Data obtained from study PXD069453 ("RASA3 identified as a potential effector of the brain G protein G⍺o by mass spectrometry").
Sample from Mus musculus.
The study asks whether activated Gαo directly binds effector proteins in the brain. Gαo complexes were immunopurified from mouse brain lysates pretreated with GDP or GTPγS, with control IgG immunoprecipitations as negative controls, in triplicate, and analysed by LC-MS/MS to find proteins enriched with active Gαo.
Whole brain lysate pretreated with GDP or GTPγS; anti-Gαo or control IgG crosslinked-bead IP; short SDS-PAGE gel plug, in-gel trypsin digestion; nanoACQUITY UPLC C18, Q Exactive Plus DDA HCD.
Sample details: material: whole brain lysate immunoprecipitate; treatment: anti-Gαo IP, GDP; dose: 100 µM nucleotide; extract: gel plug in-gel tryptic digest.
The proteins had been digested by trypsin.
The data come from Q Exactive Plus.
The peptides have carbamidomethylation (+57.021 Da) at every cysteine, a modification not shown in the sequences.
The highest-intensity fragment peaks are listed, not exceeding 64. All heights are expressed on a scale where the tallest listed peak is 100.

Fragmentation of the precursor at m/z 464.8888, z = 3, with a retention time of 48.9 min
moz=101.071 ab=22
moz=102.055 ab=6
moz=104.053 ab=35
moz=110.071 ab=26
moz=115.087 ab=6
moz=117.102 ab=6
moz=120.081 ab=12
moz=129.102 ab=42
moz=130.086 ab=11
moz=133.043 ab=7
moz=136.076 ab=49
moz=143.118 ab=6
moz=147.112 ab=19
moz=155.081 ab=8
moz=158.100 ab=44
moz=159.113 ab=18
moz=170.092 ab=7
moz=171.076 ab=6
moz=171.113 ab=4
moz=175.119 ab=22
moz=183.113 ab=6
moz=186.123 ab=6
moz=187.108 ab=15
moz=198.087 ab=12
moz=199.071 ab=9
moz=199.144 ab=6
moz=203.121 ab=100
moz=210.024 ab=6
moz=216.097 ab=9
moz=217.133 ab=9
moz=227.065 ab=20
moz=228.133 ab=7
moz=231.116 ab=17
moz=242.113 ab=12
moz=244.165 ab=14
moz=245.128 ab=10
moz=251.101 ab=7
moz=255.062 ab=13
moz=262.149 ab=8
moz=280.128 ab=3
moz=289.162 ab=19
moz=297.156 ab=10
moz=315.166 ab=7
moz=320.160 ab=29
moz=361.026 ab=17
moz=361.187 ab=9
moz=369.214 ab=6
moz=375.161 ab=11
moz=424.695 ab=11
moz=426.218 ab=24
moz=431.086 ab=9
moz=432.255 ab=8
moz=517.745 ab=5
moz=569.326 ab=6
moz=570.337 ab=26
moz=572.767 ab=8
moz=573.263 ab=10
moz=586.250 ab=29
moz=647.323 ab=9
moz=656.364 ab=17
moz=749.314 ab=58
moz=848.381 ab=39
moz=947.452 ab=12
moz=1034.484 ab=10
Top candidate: MVQSVVYCHGGR, 99%
Modifications: only the fixed ones
Monoisotopic mass: 1391.6438 Da
Mass error: +0.5 ppm
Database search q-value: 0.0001
Protein match: Long-chain-fatty-acid--CoA ligase (Acsl6, Q8R1X1)
Location: 354-365
Organism: Mus musculus
Matched peaks:
moz=101.071 ab=22 ion=imm. Q
moz=102.055 ab=6 ion=unknown
moz=104.053 ab=35 ion=imm. M
moz=110.071 ab=26 ion=imm. H
moz=115.087 ab=6 ion=unknown
moz=117.102 ab=6 ion=unknown
moz=120.081 ab=12 ion=unknown
moz=129.102 ab=42 ion=unknown
moz=130.086 ab=11 ion=unknown
moz=133.043 ab=7 ion=imm. C(cam)
moz=136.076 ab=49 ion=imm. Y
moz=143.118 ab=6 ion=unknown
moz=147.112 ab=19 ion=unknown
moz=155.081 ab=8 ion=unknown
moz=158.100 ab=44 ion=unknown
moz=159.113 ab=18 ion=internal SV-CO
moz=170.092 ab=7 ion=unknown
moz=171.076 ab=6 ion=unknown
moz=171.113 ab=4 ion=unknown
moz=175.119 ab=22 ion=y1
moz=183.113 ab=6 ion=unknown
moz=186.123 ab=6 ion=unknown
moz=187.108 ab=15 ion=internal SV
moz=198.087 ab=12 ion=internal QS-H2O
moz=199.071 ab=9 ion=unknown
moz=199.144 ab=6 ion=internal VV
moz=203.121 ab=100 ion=a2
moz=210.024 ab=6 ion=unknown
moz=216.097 ab=9 ion=internal QS
moz=217.133 ab=9 ion=unknown
moz=227.065 ab=20 ion=unknown
moz=228.133 ab=7 ion=internal VQ
moz=231.116 ab=17 ion=b2
moz=242.113 ab=12 ion=unknown
moz=244.165 ab=14 ion=unknown
moz=245.128 ab=10 ion=unknown
moz=251.101 ab=7 ion=unknown
moz=255.062 ab=13 ion=unknown
moz=262.149 ab=8 ion=unknown
moz=280.128 ab=3 ion=unknown
moz=289.162 ab=19 ion=y3
moz=297.156 ab=10 ion=internal VQS-H2O
moz=315.166 ab=7 ion=internal VQS
moz=320.160 ab=29 ion=unknown
moz=361.026 ab=17 ion=unknown
moz=361.187 ab=9 ion=unknown
moz=369.214 ab=6 ion=unknown
moz=375.161 ab=11 ion=y6++
moz=424.695 ab=11 ion=y7++
moz=426.218 ab=24 ion=y4
moz=431.086 ab=9 ion=unknown
moz=432.255 ab=8 ion=unknown
moz=517.745 ab=5 ion=y9++
moz=569.326 ab=6 ion=unknown
moz=570.337 ab=26 ion=unknown
moz=572.767 ab=8 ion=y10-H2O++
moz=573.263 ab=10 ion=y10-NH3++
moz=586.250 ab=29 ion=y5
moz=647.323 ab=9 ion=unknown
moz=656.364 ab=17 ion=unknown
moz=749.314 ab=58 ion=y6
moz=848.381 ab=39 ion=y7
moz=947.452 ab=12 ion=y8
moz=1034.484 ab=10 ion=y9